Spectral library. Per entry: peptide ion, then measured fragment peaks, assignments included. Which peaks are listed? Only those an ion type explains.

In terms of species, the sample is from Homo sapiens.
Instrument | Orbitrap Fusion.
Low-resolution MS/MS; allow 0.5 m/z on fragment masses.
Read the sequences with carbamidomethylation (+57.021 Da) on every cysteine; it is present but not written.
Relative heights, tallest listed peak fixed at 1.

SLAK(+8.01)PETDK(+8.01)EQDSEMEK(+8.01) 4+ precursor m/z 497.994
173.1 1.00 a2; 201.1 0.10 b2; 208.1 0.13 y3++; 266.1 0.11 y2-H2O; 284.1 0.10 y2; 415.2 0.09 y3;
528.2 0.14 y13+++; 544.2 0.03 y4; 570.3 0.05 y9++; 631.2 0.10 y5; 678.4 0.12 y11++; 733.9 0.09 y12-H2O++;
746.2 0.08 y6; 782.5 0.09 y13-H2O++; 791.4 0.36 y13++; 874.3 0.06 y7; 875.3 0.03 y7 isotope; 1003.3 0.09 y8;
1004.2 0.07 y8 isotope; 1139.4 0.07 y9; 1140.5 0.03 y9 isotope; 1254.5 0.03 y10; 1355.5 0.06 y11; 1356.5 0.04 y11 isotope
Confidence: 0.99

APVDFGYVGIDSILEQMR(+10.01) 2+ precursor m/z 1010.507
169.1 0.45 b2; 185.1 0.09 y1; 250.1 0.12 b3-H2O; 268.1 0.12 b3; 316.2 0.07 y2; 383.2 0.28 b4;
384.2 0.08 b4 isotope; 426.2 0.05 y3-H2O; 444.2 0.13 y3; 502.3 0.15 a5; 530.3 0.07 b5; 559.1 0.04 a6;
573.2 0.10 y4; 587.2 0.07 b6; 686.3 0.12 y5; 722.3 0.11 a7; 732.3 0.05 b7-H2O; 750.3 0.11 b7;
751.2 0.05 b7 isotope; 799.4 0.06 y6; 849.3 0.05 b8; 886.5 0.41 y7; 887.4 0.17 y7 isotope; 1114.5 0.13 y9;
1115.5 0.09 y9 isotope; 1171.5 1.00 y10; 1172.5 0.73 y10 isotope; 1270.6 0.51 y11; 1271.6 0.43 y11 isotope; 1433.7 0.23 y12;
1434.6 0.19 y12 isotope; 1490.6 0.42 y13; 1491.7 0.47 y13 isotope; 1637.7 0.20 y14; 1638.7 0.18 y14 isotope; 1752.7 0.16 y15;
1753.7 0.20 y15 isotope; 1851.8 0.05 y16; 1852.7 0.06 y16 isotope
Confidence: 0.99